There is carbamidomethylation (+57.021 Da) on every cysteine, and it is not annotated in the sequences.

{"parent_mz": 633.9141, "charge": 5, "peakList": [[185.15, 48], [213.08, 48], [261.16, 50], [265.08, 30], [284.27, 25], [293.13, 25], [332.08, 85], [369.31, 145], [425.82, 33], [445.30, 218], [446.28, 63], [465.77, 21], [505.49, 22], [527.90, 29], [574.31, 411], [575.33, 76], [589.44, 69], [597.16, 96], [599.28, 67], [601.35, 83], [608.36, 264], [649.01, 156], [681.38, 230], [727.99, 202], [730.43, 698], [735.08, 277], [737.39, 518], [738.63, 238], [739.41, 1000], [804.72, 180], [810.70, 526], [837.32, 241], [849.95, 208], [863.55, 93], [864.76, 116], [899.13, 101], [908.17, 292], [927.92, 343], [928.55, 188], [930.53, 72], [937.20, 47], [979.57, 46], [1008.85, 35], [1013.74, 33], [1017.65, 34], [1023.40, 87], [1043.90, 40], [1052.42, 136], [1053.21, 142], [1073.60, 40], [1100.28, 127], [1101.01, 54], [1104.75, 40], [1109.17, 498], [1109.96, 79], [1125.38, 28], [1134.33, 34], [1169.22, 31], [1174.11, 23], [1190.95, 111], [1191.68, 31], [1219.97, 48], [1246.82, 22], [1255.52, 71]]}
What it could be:
1. IVATSFDEIFDGKDHKFDYSLYELANK, secure
Mods: none | Elemental formula: C146H213N33O46 | Theoretical neutral mass: 3164.5342 Da | Precursor error: -0.0 ppm | Cleavages seen: 12 of 26 | Observed mass: 3164.534 Da | Order taken from the database: I1-V2, D7-F17, D18-S20, N26-K27
Identified fragments: 261.16 -> y2+ | 332.08 -> y3+ | 445.30 -> y4+ | 574.31 -> y5+ | 737.39 -> y6+ | 369.31 -> y6++ | 425.82 -> y7++ | 608.36 -> y10++ | 849.95 -> y21+++ | 899.13 -> y22+++ | 927.92 -> y23+++ | 213.08 -> b2+ | 284.27 -> b3+ | 810.70 -> b21+++ | 864.76 -> b22+++ | 908.17 -> b23+++ | 601.35 -> b6-H2O+ | 185.15 -> a2+ | 446.28 -> y4+ M+1 | 575.33 -> y5+ M+1

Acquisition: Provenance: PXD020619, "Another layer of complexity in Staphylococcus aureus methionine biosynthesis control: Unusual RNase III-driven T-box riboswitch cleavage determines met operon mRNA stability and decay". The sample was obtained from Staphylococcus aureus subsp. aureus str. Newman. Sample conditions: strain: Newman; material: cells; medium: chemically defined medium without methionine; treatment: methionine addition after methionine deprivation; dose: 10 mM methionine. The sample was digested using trypsin. MS2 resolution: low (0.5 m/z tolerance).